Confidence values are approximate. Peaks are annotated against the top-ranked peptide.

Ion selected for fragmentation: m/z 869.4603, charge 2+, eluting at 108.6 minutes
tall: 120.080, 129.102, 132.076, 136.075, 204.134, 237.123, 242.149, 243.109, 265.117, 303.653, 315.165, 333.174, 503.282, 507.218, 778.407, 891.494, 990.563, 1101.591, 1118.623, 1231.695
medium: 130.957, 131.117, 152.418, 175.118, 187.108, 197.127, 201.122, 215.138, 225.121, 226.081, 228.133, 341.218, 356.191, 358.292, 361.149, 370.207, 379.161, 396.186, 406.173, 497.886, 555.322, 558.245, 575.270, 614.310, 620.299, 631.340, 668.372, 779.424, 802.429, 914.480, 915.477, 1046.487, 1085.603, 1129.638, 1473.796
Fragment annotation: 120.080 (imm. F), 129.102 (y(1)-H2O), 136.075 (imm. Y), 187.108 (y(2)-NH3), 204.134 (y(2)), 228.133 (int. QV), 237.123 (a(2)), 242.149 (int. QL), 243.109 (int. NQ), 265.117 (b(2)), 315.165 (y(3)-H2O), 333.174 (y(3)), 341.218 (int. LQV), 356.191 (int. NQL), 361.149 (b(3)-H2O), 370.207 (int. QLQ), 379.161 (b(3)), 406.173 (int. YNQ), 503.282 (y(5)), 507.218 (b(4)), 614.310 (y(6)-NH3), 620.299 (b(5)), 631.340 (y(6)), 778.407 (y(7)), 891.494 (y(8)), 990.563 (y(9)), 1101.591 (y(10)-NH3), 1118.623 (y(10)), 1231.695 (y(11)), 1473.796 (y(13))
Candidate sequences:
1) TYNQLQVIFQGIEGK	99%
Mods: none | Formula: C79H124N20O24 | Theoretical neutral mass: 1736.9097 Da | Precursor mass error: -2.1 ppm | Matched intensity: 69% | Backbone bonds with an ion: 11 of 14 | Neutral mass: 1736.906 Da

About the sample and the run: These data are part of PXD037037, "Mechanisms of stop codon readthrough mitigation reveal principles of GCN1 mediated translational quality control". Species in the dataset: Caenorhabditis elegans and Homo sapiens. The proteins were cleaved with trypsin. Peptides were fragmented with HCD and the spectra were recorded on Q Exactive HF.